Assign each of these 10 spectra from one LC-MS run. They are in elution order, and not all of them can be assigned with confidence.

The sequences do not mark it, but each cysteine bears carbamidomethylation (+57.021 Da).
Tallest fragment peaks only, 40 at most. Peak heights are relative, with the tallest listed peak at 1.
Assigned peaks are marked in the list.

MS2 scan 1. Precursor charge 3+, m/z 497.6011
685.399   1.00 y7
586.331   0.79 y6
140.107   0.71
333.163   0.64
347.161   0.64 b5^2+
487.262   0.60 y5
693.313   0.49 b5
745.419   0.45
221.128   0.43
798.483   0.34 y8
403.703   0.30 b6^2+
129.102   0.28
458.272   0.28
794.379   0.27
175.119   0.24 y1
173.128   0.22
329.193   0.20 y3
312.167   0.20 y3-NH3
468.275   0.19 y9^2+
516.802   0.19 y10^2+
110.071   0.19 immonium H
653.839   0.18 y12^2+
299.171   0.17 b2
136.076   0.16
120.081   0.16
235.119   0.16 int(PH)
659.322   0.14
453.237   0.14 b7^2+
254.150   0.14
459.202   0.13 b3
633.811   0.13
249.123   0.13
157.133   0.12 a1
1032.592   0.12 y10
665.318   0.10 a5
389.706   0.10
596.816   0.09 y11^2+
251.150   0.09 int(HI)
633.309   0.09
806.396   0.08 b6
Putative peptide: [+56.0262]-KNCPHIVVGTPGR
Match confidence: 0.60
Could also be: K[+56.0262]NCPHIVVGTPGR (prob. 0.30)
The doubt is over which residue is modified.

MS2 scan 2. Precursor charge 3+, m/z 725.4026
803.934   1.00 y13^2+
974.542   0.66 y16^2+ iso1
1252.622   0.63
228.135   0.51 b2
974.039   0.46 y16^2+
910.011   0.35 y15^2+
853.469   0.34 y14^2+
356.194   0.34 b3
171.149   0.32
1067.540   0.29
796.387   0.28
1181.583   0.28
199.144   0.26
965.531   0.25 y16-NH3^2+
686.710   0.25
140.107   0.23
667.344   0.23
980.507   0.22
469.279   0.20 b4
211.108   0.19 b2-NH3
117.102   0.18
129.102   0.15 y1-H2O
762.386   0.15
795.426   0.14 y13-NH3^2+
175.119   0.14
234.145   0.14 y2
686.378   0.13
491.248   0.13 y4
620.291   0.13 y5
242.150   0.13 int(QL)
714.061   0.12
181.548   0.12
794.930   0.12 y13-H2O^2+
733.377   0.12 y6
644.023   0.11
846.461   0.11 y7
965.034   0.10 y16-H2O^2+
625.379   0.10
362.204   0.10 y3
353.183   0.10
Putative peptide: VQQLVPK[+56.0262]RDHALLEEQSK
Match confidence: 0.85

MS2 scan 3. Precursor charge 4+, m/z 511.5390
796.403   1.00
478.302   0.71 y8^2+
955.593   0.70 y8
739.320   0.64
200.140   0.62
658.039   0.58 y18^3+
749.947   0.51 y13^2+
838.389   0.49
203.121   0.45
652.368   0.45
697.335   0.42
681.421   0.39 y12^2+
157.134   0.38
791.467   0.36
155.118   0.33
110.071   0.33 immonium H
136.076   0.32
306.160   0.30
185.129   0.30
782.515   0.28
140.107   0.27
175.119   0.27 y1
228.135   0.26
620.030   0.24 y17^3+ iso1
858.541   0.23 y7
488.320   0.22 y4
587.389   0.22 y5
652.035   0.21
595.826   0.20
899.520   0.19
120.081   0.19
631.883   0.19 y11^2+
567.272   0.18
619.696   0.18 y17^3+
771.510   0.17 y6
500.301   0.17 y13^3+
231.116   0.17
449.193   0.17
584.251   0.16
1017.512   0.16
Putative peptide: AN[+0.9840]GTTVHVGIHPSK[+56.0262]VVITR
Match confidence: 0.90

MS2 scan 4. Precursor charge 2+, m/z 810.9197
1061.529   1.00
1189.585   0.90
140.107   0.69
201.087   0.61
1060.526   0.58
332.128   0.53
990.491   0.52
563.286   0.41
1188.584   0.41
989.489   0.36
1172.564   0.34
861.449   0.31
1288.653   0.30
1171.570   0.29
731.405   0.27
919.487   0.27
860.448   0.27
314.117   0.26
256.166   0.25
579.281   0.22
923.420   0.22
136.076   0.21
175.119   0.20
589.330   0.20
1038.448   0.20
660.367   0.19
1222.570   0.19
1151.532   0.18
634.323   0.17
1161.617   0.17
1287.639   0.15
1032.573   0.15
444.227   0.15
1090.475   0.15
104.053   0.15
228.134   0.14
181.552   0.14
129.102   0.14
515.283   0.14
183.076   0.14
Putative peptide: unidentified

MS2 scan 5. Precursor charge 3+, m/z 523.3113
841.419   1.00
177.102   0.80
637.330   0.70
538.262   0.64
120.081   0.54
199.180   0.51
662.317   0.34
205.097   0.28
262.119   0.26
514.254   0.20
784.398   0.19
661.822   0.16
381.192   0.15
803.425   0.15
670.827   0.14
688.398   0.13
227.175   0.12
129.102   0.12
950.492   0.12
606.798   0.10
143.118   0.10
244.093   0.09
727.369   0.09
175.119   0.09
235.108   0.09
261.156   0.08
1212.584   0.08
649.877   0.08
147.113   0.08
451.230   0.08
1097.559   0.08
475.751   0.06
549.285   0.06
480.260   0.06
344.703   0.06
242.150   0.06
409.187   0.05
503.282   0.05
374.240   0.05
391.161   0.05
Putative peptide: no confident match

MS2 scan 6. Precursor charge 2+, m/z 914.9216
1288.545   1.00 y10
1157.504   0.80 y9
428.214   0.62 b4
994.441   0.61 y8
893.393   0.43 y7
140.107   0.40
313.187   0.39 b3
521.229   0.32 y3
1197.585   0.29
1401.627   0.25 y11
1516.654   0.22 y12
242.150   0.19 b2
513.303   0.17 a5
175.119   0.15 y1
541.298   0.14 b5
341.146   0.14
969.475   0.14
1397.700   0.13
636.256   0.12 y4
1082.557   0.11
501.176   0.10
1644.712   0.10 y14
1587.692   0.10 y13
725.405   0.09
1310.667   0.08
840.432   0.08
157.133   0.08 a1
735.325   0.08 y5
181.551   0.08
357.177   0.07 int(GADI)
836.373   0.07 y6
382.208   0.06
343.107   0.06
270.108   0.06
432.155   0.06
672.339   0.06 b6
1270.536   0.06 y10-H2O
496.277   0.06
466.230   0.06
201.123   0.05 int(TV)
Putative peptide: K[+56.0262]GADIMYTGTVDCWR
Match confidence: 0.90

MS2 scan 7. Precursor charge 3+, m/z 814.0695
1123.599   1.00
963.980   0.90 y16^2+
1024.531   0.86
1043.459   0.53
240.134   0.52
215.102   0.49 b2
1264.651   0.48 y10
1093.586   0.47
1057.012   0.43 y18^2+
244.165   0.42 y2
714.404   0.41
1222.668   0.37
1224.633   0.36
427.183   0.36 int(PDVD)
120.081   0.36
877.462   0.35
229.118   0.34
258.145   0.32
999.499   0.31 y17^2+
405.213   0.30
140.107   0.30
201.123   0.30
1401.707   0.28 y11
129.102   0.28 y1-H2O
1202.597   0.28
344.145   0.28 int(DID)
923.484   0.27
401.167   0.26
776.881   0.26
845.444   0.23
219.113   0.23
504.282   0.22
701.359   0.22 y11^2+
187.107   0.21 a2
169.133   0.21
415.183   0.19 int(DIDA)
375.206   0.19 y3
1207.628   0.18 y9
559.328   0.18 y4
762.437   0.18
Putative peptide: VDIDAPDVDVHGPDWHLK[+56.0262]MPK
Match confidence: 0.90

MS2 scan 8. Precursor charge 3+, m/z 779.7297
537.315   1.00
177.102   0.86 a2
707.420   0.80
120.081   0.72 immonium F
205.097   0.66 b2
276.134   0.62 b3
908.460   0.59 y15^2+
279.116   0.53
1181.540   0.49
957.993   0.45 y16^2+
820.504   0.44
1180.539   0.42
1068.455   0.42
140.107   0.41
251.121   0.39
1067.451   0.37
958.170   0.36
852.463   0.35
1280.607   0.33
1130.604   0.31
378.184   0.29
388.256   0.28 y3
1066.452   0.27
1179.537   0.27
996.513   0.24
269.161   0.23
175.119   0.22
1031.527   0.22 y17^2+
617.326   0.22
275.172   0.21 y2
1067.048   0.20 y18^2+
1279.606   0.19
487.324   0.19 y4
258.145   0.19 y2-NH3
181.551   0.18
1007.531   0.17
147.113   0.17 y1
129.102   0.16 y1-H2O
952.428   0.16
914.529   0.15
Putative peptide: GFAFVTFDDHDSVDK[+56.0262]IVIQK
Match confidence: 0.30

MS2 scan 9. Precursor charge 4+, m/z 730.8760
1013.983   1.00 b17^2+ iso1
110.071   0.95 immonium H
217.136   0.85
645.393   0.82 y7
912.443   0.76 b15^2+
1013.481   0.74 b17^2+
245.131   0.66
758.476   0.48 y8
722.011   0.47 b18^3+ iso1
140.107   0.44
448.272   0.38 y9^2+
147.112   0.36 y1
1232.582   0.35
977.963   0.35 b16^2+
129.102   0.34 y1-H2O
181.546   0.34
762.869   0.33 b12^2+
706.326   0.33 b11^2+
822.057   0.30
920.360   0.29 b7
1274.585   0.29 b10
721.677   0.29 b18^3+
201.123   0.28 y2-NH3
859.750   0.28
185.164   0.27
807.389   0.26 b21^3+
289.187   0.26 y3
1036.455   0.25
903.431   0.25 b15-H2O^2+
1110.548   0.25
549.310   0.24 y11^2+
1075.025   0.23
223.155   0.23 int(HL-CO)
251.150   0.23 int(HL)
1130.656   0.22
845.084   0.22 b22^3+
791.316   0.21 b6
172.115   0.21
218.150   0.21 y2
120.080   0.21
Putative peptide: MREVCDEVK[+56.0262]AHLLADMAHISGLVAAK
Match confidence: 0.80

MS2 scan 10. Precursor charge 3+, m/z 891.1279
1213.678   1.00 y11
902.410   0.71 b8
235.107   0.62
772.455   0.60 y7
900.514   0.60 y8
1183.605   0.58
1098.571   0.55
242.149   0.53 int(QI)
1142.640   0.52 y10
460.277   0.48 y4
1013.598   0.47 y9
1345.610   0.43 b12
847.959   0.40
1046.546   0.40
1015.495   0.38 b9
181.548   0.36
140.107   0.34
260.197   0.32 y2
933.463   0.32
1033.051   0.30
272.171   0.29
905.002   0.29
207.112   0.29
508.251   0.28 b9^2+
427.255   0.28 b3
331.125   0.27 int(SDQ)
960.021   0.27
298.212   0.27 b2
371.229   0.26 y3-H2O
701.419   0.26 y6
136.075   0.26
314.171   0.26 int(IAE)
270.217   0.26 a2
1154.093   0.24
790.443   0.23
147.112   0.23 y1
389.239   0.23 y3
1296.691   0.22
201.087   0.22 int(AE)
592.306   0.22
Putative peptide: K[+56.0262]LEGDSTDLSDQIAELQAQIAELK
Match confidence: 0.45
Could also be: [+56.0262]-KLEGDSTDLSDQIAELQAQIAELK (prob. 0.45)
The doubt is over which residue is modified.

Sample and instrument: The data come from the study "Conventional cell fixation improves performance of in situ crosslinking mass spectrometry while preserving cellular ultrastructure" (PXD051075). The study covers Escherichia coli and Homo sapiens. Sample details: strain: A549; material: cells; treatment: 4% formaldehyde fixation; dose: 1 mM labeling reagent; time: 30 min labeling; medium: Ham's F-12K with 10% FBS. Digestion enzyme: trypsin. MS2 spectra: HCD, acquired on Orbitrap Eclipse.